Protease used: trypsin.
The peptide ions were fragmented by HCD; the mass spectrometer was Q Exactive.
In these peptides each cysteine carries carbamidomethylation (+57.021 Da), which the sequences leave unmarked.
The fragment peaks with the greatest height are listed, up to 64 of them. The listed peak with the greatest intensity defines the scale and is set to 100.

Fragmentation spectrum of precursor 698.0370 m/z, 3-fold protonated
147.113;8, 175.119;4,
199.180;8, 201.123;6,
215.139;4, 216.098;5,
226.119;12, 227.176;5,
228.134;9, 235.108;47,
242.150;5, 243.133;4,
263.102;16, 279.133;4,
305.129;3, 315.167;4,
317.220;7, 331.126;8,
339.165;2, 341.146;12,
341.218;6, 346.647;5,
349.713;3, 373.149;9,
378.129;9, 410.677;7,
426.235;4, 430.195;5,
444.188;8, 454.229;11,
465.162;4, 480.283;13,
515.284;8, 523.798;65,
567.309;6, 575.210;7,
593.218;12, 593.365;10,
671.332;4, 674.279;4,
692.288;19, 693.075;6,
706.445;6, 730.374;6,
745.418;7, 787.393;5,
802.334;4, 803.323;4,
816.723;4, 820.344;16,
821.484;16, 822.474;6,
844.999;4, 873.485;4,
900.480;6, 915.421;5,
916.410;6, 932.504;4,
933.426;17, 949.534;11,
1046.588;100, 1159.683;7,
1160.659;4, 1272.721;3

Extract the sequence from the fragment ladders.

The precursor at m/z 698.0370 with charge 3+ has a neutral mass of 2091.089 Da.

Here is the y series, read from the C-terminus and starting from water plus a proton (19.018):
y1 147.113: +128.095 = K
y3 317.220: +170.107 = perhaps A + V, or G + L/I (order unknown)
y4 480.283: +163.063 = Y
y5 593.365: +113.082 = L/I
y6 706.445: +113.080 = L/I
y7 821.484: +115.039 = D
y8 949.534: +128.050 = Q
y9 1046.588: +97.054 = P
What remains between the final y ion and the whole peptide (MH+)? 1045.51 = an unassigned stretch

b series, N-terminal end first, starting from the mass of a proton (1.007):
b2 263.102: +262.095 = perhaps D + F, or M + M (order unknown)
b3 378.129: +115.027 = D
b4 465.162: +87.033 = S
b5 593.218: +128.056 = Q
b6 692.288: +99.070 = V
b7 820.344: +128.056 = Q
b8 933.426: +113.082 = L/I

Given the precursor mass, the b ion at 933.426 and the y ion at 1046.588 break bonds that are 113.09 apart: L/I

That gives <262.095>DSQVQLLPQDLLY<170.107>K; these steps do not settle the rest. Leu and Ile weigh the same, so both are written L.

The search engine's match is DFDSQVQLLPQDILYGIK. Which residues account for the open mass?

Gap 262.095 -> DF (262.095)
Gap 170.107 -> GI (170.106)
Whole peptide: calculated 2091.089 Da, measured 2091.089.

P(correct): 0.99
Peak labels:
- y1, 147.113
- y3, 317.220
- y4, 480.283
- y5, 593.365
- y6, 706.445
- y7, 821.484
- y8, 949.534
- y9, 1046.588
- y9++, 523.798
- b2, 263.102
- b3, 378.129
- b4, 465.162
- b5, 593.218
- b6, 692.288
- b7, 820.344
- b8, 933.426
- y8-NH3, 932.504
- y9-NH3++, 515.284
- b5-H2O, 575.210
- b6-H2O, 674.279
- b7-H2O, 802.334
- b7-NH3, 803.323
- b8-H2O, 915.421
- b8-NH3, 916.410
- a2, 235.108
- internal LL-CO, 199.180
- internal SQ, 216.098
- internal PQ, 226.119
- internal LL, 227.176
- internal QV, 228.134
- internal QL, 242.150
- internal SQV, 315.167
- internal DSQ, 331.126
- internal PQD, 341.146
- internal VQL, 341.218
- internal DSQV, 430.195
- internal LPQD, 454.229
- internal PQDIL, 567.309
- internal PQDILY, 730.374